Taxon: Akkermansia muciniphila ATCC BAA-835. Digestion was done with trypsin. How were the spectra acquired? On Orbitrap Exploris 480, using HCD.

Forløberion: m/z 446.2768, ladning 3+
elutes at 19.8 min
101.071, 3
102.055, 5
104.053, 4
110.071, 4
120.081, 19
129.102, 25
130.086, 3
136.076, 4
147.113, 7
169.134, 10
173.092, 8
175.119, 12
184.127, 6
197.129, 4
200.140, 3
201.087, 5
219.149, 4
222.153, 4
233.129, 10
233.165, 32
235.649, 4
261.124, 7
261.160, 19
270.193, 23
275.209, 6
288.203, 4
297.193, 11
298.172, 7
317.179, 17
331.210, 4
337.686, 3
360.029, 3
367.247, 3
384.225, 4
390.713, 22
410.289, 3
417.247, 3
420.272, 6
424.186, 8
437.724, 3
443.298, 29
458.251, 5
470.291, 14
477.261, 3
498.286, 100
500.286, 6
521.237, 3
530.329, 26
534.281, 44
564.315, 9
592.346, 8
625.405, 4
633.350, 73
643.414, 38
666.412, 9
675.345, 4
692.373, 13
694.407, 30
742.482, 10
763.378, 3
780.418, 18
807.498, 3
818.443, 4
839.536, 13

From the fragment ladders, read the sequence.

Taking the precursor at m/z 446.2768 with its charge of 3+, we get a neutral mass of 1335.809 Da.

y-ion ladder, read starting at the C-terminus, from H2O plus a proton (19.018):
y1 147.113: +128.095 = K
y2 275.209: +128.096 = K
y4 443.298: +168.089 = a gap that may be A + P (this step gives no order)
y5 530.329: +87.031 = S
y6 643.414: +113.085 = L/I
y7 742.482: +99.068 = V
y8 839.536: +97.054 = P
Difference between MH+ and the last y ion: 497.28 = an unresolved gap

b ions in order from the N-terminus, measured from a proton (1.007):
b2 270.193: +269.186 = a gap that may be L/I + R (this step gives no order)
b3 367.247: +97.054 = P
b4 498.286: +131.039 = M
b6 694.407: +196.121 = a gap that may be P + V (this step gives no order)
b7 807.498: +113.091 = L/I

That gives [269.186 Da]PMPVLS[168.089 Da]KK; these steps do not settle the rest. Leu and Ile weigh the same, so both are written L.

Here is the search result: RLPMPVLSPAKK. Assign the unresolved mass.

RL accounts for the 269.186 gap (calc. 269.185).
PA accounts for the 168.089 gap (calc. 168.090).
The peptide's calculated mass is 1335.806 Da.

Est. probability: 99%
Annotated peaks: 104.053: Imm-M, 129.102: y1-H2O, 130.086: y1-NH3, 147.113: y1, 169.134: int PV-CO, 175.119: b3-H2O++, 184.127: b3++, 197.129: int PV, 200.140: int AK, 222.153: y4++, 270.193: b2, 275.209: y2, 297.193: int PAK, 298.172: b5++, 367.247: b3, 384.225: int SPAK, 420.272: y8++, 443.298: y4, 470.291: a4, 498.286: b4, 530.329: y5, 625.405: y6-H2O, 643.414: y6, 666.412: a6, 694.407: b6, 742.482: y7, 807.498: b7, 839.536: y8